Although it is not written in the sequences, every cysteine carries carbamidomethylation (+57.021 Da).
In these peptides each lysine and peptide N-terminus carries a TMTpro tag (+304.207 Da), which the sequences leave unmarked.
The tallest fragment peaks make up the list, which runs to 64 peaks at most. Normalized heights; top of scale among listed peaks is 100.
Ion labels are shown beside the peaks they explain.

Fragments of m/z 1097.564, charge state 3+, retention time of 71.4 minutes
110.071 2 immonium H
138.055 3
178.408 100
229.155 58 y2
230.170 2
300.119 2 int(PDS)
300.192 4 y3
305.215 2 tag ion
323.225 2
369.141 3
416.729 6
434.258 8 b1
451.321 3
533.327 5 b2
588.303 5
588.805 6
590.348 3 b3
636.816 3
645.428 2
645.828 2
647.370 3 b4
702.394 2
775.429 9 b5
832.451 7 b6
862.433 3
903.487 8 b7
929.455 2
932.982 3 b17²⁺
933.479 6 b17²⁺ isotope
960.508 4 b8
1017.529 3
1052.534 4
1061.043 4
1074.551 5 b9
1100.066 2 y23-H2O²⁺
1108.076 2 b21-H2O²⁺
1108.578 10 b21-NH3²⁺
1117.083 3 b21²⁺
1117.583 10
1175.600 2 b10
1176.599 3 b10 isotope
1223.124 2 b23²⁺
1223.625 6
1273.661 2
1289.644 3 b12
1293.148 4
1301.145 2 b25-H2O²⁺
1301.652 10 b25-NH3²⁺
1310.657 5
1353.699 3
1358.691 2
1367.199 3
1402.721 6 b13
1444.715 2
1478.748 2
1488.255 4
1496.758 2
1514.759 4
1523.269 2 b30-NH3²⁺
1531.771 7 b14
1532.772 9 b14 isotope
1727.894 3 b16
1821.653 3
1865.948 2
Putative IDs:
1. EVGGQGAGNTGGLEPVHPASLPDSSLATSAPL, probability 0.99
Molecular formula: C135[13C]7H229N37[15N]2O50; Matched intensity: 48%; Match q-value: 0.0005; Neutral mass: 3289.670 Da; Order not shown by the fragments: P15-V16, P18-L21, P22-D23, S24-S29, P31-L32

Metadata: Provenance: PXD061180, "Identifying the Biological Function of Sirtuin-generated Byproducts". The specimen is from Homo sapiens. Recorded for this sample: strain: HCT116; material: cell lysate; extract: soluble fraction after 48-58 °C heat gradient; multiplexed treatments: water control, O-acetyl-ADP-ribose, ADP-ribose, nicotinamide, NAD, AMP (1 mM each). Proteins were subjected to digestion with trypsin. The mass spectrometer used was Orbitrap Fusion Lumos, with HCD as the fragmentation method.